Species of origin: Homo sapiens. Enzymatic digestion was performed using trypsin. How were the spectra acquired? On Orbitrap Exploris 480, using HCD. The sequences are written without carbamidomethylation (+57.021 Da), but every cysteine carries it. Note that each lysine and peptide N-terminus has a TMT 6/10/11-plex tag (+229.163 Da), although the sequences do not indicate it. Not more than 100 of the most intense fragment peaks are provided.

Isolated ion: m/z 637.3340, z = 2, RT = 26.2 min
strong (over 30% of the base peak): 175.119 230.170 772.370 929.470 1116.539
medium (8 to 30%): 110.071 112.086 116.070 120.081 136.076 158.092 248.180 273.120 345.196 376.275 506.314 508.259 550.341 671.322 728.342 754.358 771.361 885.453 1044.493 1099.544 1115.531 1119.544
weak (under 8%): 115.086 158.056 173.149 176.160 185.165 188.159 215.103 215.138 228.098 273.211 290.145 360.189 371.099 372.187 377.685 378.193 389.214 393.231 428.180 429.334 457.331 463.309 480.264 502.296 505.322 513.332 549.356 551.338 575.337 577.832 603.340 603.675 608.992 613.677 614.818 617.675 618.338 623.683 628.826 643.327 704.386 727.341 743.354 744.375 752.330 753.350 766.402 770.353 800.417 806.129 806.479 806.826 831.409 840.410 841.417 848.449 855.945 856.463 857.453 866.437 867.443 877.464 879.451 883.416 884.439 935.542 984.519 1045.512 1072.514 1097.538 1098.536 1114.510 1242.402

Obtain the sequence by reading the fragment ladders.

Taking the precursor at m/z 637.3340 with its charge of 2+, we get a neutral mass of 1272.653 Da.

Take water plus a proton (19.018) as the start and read the y series from the C-terminus:
y1 175.119: +156.101 = R
y2 290.145: +115.026 = D
y3 389.214: +99.069 = V
y4 502.296: +113.082 = L/I
y5 603.340: +101.044 = T
y6 766.402: +163.062 = Y
y7 929.470: +163.068 = Y
From: last y ion; to: whole peptide (MH+); difference: 344.19 = D with the terminal +229.16

From a start of one proton (1.007), the b ions read from the N-terminal end:
b1 345.196: +344.189 = D with the terminal +229.16
b2 508.259: +163.063 = Y
b3 671.322: +163.063 = Y
b4 772.370: +101.048 = T
b5 885.453: +113.083 = L/I
b6 984.519: +99.066 = V
b7 1099.544: +115.025 = D
Between the last b ion and the whole peptide (MH+ - H2O): 156.11 = R

With a calculated mass of 1272.655 Da, DYYTLVDR is the matched peptide. Telling L from I takes more than these masses.

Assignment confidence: high, 99%
What each peak is:
175.119 y1
230.170 tag ion
772.370 b4
929.470 y7
345.196 b1
885.453 b5
671.322 b3
508.259 b2
136.076 immonium Y
1099.544 b7
754.358 b4-H2O
273.120 y2-NH3
158.092 y1-NH3
112.086 immonium R-NH3
603.340 y5
867.443 b5-H2O
480.264 a2
857.453 a5
290.145 y2
502.296 y4
984.519 b6
766.402 y6
744.375 a4
372.187 y3-NH3
643.327 a3
389.214 y3
628.826 precursor-NH3^2
215.138 int TL
215.103 int VD
428.180 int YYT